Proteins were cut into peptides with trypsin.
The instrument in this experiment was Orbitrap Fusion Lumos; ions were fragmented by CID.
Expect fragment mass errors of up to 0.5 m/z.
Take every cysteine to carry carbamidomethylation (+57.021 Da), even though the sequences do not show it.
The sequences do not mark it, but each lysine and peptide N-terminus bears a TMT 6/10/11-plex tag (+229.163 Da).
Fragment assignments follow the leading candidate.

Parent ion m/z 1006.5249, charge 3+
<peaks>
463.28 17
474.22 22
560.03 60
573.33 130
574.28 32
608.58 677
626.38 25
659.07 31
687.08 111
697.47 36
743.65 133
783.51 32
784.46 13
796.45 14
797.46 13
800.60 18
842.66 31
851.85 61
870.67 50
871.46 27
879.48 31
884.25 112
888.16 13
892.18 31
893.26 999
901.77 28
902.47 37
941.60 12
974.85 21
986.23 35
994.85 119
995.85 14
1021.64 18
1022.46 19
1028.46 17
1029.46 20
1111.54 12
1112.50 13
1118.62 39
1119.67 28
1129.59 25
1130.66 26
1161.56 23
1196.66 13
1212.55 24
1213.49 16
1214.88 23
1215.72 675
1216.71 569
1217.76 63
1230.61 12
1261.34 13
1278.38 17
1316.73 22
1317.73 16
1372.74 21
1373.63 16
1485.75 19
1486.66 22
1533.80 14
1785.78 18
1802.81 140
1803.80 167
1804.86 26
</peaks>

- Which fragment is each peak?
  b2: 474.22
y8^2: 560.03
b3: 573.33
b3+i: 574.28
y9^2: 608.58
y3: 626.38
y10^2: 659.07
b10^2: 687.08
y4: 697.47
b11^2: 743.65
b5: 783.51
b5+i: 784.46
y5: 796.45
b6: 870.67
b14-H2O^2: 893.26
y16^2: 994.85
y7: 1021.64
y8: 1118.62
y8+i: 1119.67
b8: 1129.59
b19^2: 1161.56
y9: 1215.72
y9+i: 1216.71
y10: 1316.73
y10+i: 1317.73
b10: 1372.74
b10+i: 1373.63
b11: 1485.75
b14: 1802.81
b14+i: 1803.80

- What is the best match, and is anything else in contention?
  EDVPLSCVNEIDTTPPPQVAYSK
How sure: 0.99
Alternatives: none in contention

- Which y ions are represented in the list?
  y3, y4, y5, y7, y8, y9, y10 and y16.